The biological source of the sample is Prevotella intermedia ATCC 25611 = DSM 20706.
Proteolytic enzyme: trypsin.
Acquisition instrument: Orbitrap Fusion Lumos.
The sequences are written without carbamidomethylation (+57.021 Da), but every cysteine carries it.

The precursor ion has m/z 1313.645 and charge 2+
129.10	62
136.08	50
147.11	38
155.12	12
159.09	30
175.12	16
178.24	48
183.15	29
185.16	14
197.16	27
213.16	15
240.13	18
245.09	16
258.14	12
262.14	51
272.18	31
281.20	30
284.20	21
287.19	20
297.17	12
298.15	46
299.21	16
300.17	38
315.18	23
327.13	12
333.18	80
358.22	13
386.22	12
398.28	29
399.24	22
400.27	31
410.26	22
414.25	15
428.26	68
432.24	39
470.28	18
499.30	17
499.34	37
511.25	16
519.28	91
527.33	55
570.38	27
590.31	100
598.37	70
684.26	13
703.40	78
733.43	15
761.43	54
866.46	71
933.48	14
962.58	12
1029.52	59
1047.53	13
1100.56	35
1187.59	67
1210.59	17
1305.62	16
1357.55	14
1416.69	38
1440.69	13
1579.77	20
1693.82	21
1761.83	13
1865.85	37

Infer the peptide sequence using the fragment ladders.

A precursor at m/z 1313.645 with charge 2+ means a neutral mass of 2625.275 Da.

Reading the y ions from the C-terminus, with water plus a proton (19.018) as the start:
y1 147.11: +128.09 = K
y2 262.14: +115.03 = D
y3 333.18: +71.04 = A
y4 432.24: +99.06 = V
y5 519.28: +87.04 = S
y6 590.31: +71.03 = A
y7 703.40: +113.09 = L/I
y8 866.46: +163.06 = Y
y9 1029.52: +163.06 = Y
y10 1100.56: +71.04 = A
y11 1187.59: +87.03 = S
y13 1416.69: +229.10 = possibly Q + T
y14 1579.77: +163.08 = Y
y15 1693.82: +114.05 = N
y17 1865.85: +172.03 = possibly D + G
MH+ - last y ion: 760.43 = a gap, not read here

b ions: N-terminus first, starting mass one proton (1.007):
b2 315.18: +314.17 = possibly K + W
b3 428.26: +113.08 = L/I
b4 527.33: +99.07 = V
b5 598.37: +71.04 = A
b6 761.43: +163.06 = Y
b8 933.48: +172.05 = possibly D + G
b9 1047.53: +114.05 = N
b10 1210.59: +163.06 = Y

From these steps alone: {314.17}LVAY{172.05}NY{229.10}SAYYLASVADK. I and L are not distinguished.

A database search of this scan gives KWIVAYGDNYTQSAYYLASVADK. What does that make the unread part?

KW weighs 314.174, for the gap of 314.17.
GD weighs 172.048, for the gap of 172.05.
TQ weighs 229.106, for the gap of 229.10.
The peptide's calculated mass is 2625.275 Da.

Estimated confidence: 0.99
Ions assigned: y1-H2O (129.10) | immonium Y (136.08) | y1 (147.11) | immonium W (159.09) | int IV-CO (185.16) | int IV (213.16) | int ASV-H2O (240.13) | int ASV (258.14) | y2 (262.14) | int WI-CO (272.18) | int IVA (284.20) | a2 (287.19) | b2-H2O (297.17) | b2-NH3 (298.15) | int WI (300.17) | b2 (315.18) | int YY (327.13) | y3 (333.18) | int WIV (399.24) | a3 (400.27) | b3-H2O (410.26) | b3 (428.26) | y4 (432.24) | int WIVA (470.28) | a4 (499.34) | int AYYL (511.25) | y5 (519.28) | b4 (527.33) | a5 (570.38) | y6 (590.31) | b5 (598.37) | y7 (703.40) | b6 (761.43) | y8 (866.46) | b8 (933.48) | y9 (1029.52) | b9 (1047.53) | y10 (1100.56) | y11 (1187.59) | b10 (1210.59) | y13 (1416.69) | y14 (1579.77) | y15 (1693.82) | y17 (1865.85)